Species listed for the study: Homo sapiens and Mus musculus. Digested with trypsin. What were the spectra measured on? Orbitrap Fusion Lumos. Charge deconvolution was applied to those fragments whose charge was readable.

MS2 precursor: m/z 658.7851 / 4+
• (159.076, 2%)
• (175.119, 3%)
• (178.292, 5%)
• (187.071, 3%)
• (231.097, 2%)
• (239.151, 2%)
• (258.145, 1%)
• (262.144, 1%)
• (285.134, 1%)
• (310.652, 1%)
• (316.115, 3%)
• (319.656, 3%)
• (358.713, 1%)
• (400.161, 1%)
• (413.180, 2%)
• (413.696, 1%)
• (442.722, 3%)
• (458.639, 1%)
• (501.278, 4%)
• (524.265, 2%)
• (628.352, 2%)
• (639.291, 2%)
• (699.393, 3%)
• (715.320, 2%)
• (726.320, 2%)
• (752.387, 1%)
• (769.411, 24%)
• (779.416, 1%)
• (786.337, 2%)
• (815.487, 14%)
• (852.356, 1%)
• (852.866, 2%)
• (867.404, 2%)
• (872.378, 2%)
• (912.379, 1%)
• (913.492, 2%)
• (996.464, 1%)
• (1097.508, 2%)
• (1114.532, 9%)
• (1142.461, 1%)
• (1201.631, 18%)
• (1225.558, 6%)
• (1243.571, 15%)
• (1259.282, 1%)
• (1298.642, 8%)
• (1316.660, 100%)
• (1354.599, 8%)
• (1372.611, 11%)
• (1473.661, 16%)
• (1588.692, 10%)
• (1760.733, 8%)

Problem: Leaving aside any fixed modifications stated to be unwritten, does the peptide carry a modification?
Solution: No, none.

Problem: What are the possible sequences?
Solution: QKFHDSEGDDTEETEDYRQFR, very high, 99%

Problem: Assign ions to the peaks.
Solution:
159.076: int(EG-CO)
175.119: y1
187.071: int(EG)
231.097: int(TE)
239.151: b2-H2O
262.144: b4-H2O++
285.134: int(FH)
319.656: b5-H2O++
400.161: int(FHD)
442.722: y6++
524.265: b4-NH3
639.291: b5-NH3
726.320: b6-NH3
752.387: y5-NH3
769.411: y5
786.337: y12-NH3++
852.356: y13++
867.404: y6-NH3
912.379: b8-NH3
1097.508: y8-NH3
1114.532: y8
1225.558: y9-H2O
1243.571: y9
1354.599: y10-H2O
1372.611: y10
1473.661: y11
1588.692: y12
1760.733: y14